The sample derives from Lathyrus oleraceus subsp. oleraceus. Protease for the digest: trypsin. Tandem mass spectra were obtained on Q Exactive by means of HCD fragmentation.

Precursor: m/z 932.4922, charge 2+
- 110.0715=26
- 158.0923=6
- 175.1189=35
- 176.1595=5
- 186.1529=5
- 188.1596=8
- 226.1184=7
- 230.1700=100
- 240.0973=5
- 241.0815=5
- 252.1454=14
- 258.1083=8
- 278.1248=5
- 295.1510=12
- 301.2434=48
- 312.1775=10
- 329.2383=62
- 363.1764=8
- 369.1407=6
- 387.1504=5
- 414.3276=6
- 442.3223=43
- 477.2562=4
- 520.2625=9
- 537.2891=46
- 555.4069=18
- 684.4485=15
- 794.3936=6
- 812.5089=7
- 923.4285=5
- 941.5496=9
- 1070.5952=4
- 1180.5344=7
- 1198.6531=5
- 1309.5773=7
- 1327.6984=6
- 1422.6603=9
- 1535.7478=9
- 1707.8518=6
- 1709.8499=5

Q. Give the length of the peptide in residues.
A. It contains 13 residues.

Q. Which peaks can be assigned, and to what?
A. y1 +R 175.1189 | y2 +H 312.1775 | y4 +PQ 537.2891 | y6 +QE 794.3936 | y7 +E 923.4285 | y9 +QQ(deam) 1180.5344 | y10 +E 1309.5773 | y11 +L 1422.6603 | y12 +L 1535.7478 | b1 +(tmt)-V 329.2383 | b2 +L 442.3223 | b3 +L 555.4069 | b4 +E 684.4485 | b5 +Q 812.5089 | b6 +Q(deam) 941.5496 | b7 +E 1070.5952 | b8 +Q 1198.6531 | b9 +E 1327.6984 | y1-NH3 158.0923 | y2-NH3 295.1510 | y4-NH3 520.2625 | a1 301.2434 | a2 414.3276 | int(PQ) 226.1184 | int(EQ-H2O) 240.0973 | int(EQ) 258.1083 | int(PQH) 363.1764 | int(EQQ(deam)-H2O) 369.1407 | int(EQQ(deam)) 387.1504 | Imm-H 110.0715 | whole tag 230.1700

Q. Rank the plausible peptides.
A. (tmt)-VLLEQQ(deam)EQEPQHR - 0.95

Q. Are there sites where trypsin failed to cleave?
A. None were missed.

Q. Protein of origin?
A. Provicilin (P02854, Pisum sativum), residues 183 to 195; number of other genes with the same peptide: 8.

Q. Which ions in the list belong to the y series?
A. y1, y2, y4, y6, y7, y9, y10, y11 and y12.

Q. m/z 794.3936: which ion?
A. At m/z 794.3936 the ion is y6, which denotes the last 6 residues (QEPQHR), charge 1+.